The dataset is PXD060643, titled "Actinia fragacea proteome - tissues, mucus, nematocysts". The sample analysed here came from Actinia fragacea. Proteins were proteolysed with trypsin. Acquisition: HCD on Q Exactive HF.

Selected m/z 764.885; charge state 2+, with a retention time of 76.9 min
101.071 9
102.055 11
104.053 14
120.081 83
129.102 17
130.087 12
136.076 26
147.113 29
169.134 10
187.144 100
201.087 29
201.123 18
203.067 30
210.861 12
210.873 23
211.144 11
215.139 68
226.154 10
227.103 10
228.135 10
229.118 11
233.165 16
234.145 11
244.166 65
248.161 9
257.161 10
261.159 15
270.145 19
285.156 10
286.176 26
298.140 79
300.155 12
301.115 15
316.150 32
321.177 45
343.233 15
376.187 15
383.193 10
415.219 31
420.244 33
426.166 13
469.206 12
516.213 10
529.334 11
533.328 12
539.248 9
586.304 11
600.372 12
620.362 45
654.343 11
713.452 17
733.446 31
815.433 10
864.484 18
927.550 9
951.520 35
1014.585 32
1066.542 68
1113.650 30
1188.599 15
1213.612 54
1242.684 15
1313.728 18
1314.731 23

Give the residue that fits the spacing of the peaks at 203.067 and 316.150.
gap=113.083; residue=leucine or isoleucine (L/I); residue mass=113.084

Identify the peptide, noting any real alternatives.
DSLFDSMLSIVSSK, probability 99%

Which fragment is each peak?
* 104.05 = M immonium
* 120.08 = F immonium
* 129.10 = y1-H2O
* 130.09 = y1-NH3
* 147.11 = y1
* 201.12 = int. SL
* 203.07 = b2
* 233.17 = int. LF-CO
* 234.15 = y2
* 261.16 = int. LF
* 298.14 = b3-H2O
* 316.15 = b3
* 321.18 = y3
* 376.19 = int. LFD
* 420.24 = y4
* 533.33 = y5
* 620.36 = y6
* 733.45 = y7
* 864.48 = y8
* 951.52 = y9
* 1066.54 = y10
* 1213.61 = y11

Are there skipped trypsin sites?
There are none.

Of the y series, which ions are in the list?
y1, y2, y3, y4, y5, y6, y7, y8, y9, y10 and y11.